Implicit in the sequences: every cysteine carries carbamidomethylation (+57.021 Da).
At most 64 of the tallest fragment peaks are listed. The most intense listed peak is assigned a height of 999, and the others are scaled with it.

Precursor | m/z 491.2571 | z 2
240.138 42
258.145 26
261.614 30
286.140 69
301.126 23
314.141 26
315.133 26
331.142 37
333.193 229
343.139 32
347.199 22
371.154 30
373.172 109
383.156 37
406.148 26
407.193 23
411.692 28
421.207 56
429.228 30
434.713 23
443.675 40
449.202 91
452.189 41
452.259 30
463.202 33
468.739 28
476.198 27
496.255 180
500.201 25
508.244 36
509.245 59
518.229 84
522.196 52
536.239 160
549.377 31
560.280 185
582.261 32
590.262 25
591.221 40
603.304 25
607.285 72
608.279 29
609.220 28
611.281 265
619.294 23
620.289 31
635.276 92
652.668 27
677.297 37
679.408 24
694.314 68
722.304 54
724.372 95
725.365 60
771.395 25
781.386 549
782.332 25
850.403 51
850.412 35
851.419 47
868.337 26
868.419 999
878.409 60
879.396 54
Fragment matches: {"y2 +WK": 333.19, "y3 +Y": 496.26, "y4 +D": 611.28, "y5 +I": 724.37, "y6 +G": 781.39, "y7 +S": 868.42, "y7++": 434.71, "b3 +LSG": 258.15, "y7-H2O": 850.41, "int GID": 286.14, "int SGID": 373.17, "int GIDY": 449.20}
Shortlist:
- LSGIDYWK, 99%
Mods: none | Molecular formula: C47H68N10O13 | Precursor error: +3.0 ppm | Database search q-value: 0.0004 | Protein: Periplasmic binding protein/LacI transcriptional regulator (Cthe_0393, A3DCF2) | Position in protein: 48-55 | Observed mass: 980.500 Da | Residues the ladder does not order: W7-K8

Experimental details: The sample was prepared from Acetivibrio thermocellus DSM 2360. Sample details: strain: DSM 2360; material: secretome; medium: MTC medium with cellobiose. Protein cleavage by trypsin. Instrument used: timsTOF HT.